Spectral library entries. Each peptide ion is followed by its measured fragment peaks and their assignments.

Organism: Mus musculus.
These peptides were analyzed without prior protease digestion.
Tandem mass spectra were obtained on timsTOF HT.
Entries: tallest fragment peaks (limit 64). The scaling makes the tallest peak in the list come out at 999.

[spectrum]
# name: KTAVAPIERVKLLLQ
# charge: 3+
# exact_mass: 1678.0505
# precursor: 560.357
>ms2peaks
227.174 <145> <int(LL)>
282.142 <209>
343.196 <239> <int(TAVA)>
400.256 <161> <b4>
400.997 <161>
418.774 <201>
434.732 <133>
435.296 <226> <y7 2+>
454.286 <183>
469.272 <134>
471.298 <697> <b5>
474.511 <155>
475.313 <140>
490.050 <192>
496.334 <164>
496.665 <165>
497.000 <213>
510.828 <229>
531.857 <392>
545.347 <221>
548.114 <297>
549.339 <198>
554.358 <320> <parent-H2O 3+>
554.680 <377> <parent-NH3 3+>
555.353 <213>
567.376 <251>
589.873 <148>
594.815 <141>
595.883 <222> <y10-H2O 2+>
596.372 <195> <y10-NH3 2+>
597.371 <289> <b11 2+>
604.890 <632> <y10 2+>
614.421 <134> <y5>
616.903 <146>
632.417 <218>
640.410 <999> <y11 2+>
644.904 <190> <b12-H2O 2+>
645.415 <164>
654.417 <183>
662.054 <168>
682.381 <155>
687.831 <172>
688.949 <134>
688.958 <144>
689.948 <690> <y12 2+>
690.942 <164>
697.465 <136>
703.450 <138>
710.460 <174> <b13 2+>
711.457 <180>
725.461 <309> <y13 2+>
725.952 <141>
766.981 <159> <y14-H2O 2+>
767.979 <239>
775.986 <889> <y14 2+>
794.495 <144>
818.519 <134>
836.535 <141>
852.569 <174> <y7-NH3>
877.683 <138>
1062.688 <145>
1065.643 <160> <b10>
1208.752 <236>
1262.804 <167>
Match probability: 0.99